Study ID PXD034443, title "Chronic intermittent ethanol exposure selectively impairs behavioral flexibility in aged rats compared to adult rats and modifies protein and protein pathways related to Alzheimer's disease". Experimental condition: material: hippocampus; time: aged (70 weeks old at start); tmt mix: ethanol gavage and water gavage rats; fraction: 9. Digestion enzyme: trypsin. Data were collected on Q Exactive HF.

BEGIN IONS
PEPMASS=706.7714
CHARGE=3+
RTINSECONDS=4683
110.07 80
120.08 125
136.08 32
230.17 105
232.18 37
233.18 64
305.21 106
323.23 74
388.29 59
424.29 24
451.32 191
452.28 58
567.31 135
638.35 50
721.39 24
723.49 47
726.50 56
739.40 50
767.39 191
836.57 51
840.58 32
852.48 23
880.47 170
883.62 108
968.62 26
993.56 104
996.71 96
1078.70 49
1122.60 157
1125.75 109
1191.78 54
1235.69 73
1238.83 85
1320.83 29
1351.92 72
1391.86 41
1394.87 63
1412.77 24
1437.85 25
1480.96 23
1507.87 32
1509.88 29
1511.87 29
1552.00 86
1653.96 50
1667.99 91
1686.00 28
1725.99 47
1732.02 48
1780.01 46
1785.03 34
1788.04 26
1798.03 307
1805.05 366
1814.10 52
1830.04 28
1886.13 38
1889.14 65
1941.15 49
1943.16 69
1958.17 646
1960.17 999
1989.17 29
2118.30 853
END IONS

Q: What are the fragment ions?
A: y(1) +K(tmtpro) at 451.32; y(2) +K(tmtpro) at 883.62; y(3) +I at 996.71; y(4) +E at 1125.75; y(5) +L at 1238.83; y(6) +L at 1351.92; y(7) +E at 1480.96; y(8) +A at 1552.00; b(1) +(tmtpro)-F at 452.28; b(2) +D at 567.31; b(3) +A at 638.35; b(4) +E at 767.39; b(5) +L at 880.47; b(6) +L at 993.56; b(7) +E at 1122.60; b(8) +I at 1235.69; b(9) +K(tmtpro) at 1667.99; a(1) at 424.29; a(4) at 739.40; a(5) at 852.48; precursor at 2118.30; imm(F) at 120.08; tag ion at 305.21

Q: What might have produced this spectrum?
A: (tmtpro)-FDAELLEIK(tmtpro)K(tmtpro)
ID confidence: very high, 99%
Could also be: -

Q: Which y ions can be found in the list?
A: y1, y2, y3, y4, y5, y6, y7 and y8.

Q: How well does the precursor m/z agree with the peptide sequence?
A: A theoretical m/z of 706.7712 puts the error at +0.3 ppm.